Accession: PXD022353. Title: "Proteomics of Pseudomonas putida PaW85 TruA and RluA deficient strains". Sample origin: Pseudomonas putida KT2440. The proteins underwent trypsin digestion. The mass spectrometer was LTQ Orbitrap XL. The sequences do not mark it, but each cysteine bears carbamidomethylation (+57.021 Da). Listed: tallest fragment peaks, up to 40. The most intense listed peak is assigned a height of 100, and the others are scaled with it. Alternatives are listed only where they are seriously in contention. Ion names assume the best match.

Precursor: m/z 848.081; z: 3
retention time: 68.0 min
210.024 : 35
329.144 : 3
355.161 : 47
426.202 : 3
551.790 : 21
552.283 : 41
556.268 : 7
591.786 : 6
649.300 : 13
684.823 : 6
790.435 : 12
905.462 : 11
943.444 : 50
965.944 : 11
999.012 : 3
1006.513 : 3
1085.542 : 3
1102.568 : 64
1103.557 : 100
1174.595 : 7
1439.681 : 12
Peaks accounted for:
790.44,y8
905.46,y9
1006.51,y10
1103.56,y11
552.28,y11 2+
1174.60,y12
329.14,b3
943.44,b9
556.27,b11 2+
591.79,b12 2+
649.30,b13 2+
684.82,b14 2+
1439.68,b15
1085.54,y11-H2O
355.16,int(EQP)
426.20,int(AEQP)
Rank 1: AEQSAKAEQPAADAAPTN(+0.98)GALATTEK - 90%
PTMs: deamidation on N18
Share of listed intensity explained: 71%
Organism: Pseudomonas putida
Neutral mass: 2541.221 Da